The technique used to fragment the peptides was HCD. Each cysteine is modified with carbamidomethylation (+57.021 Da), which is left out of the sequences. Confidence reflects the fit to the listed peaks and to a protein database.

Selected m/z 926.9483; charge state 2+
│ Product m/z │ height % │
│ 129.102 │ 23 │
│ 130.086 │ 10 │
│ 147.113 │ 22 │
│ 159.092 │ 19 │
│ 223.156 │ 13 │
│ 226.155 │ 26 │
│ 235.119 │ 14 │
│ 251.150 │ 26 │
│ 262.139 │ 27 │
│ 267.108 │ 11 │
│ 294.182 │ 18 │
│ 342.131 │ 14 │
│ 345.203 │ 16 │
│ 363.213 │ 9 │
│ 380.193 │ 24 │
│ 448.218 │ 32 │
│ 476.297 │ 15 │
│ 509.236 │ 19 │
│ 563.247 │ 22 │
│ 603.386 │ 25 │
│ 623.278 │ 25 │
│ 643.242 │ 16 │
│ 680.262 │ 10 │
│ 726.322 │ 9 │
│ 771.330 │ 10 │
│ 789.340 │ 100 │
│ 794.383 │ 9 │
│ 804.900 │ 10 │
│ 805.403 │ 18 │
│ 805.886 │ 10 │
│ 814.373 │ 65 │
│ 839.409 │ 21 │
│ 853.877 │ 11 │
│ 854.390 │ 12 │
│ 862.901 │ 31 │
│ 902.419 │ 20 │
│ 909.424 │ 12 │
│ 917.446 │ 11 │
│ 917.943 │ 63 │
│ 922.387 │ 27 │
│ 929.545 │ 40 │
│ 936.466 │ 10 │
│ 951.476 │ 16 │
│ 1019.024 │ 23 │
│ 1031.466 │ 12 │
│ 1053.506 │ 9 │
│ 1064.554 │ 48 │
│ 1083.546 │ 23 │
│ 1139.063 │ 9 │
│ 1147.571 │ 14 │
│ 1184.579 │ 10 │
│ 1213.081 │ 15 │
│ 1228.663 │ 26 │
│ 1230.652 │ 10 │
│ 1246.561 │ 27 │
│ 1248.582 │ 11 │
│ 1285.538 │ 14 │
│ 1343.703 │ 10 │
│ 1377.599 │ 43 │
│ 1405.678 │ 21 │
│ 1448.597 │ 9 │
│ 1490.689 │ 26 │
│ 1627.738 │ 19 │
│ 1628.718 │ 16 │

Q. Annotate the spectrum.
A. y1 at 147.113 | y2 at 262.139 | y3 at 448.218 | y4 at 563.247 | y6 at 789.340 | y7 at 902.419 | y8 at 1031.466 | y10 at 1246.561 | y11 at 1377.599 | y12 at 1490.689 | y13 at 1627.738 | y13++ at 814.373 | y14++ at 862.901 | b2 at 226.155 | b3 at 363.213 | b4 at 476.297 | b8 at 951.476 | b9 at 1064.554 | b12 at 1405.678 | y1-H2O at 129.102 | y1-NH3 at 130.086 | y6-H2O at 771.330 | y14-NH3++ at 854.390 | b3-H2O at 345.203 | b7-NH3 at 805.403 | p-H2O++ at 917.943 | int(HL-CO) at 223.156 | int(PH) at 235.119 | int(HL) at 251.150 | int(PED) at 342.131 | imm(W) at 159.092

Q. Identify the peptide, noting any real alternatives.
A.
- KPHLMSQELPEDWDK, probability 99%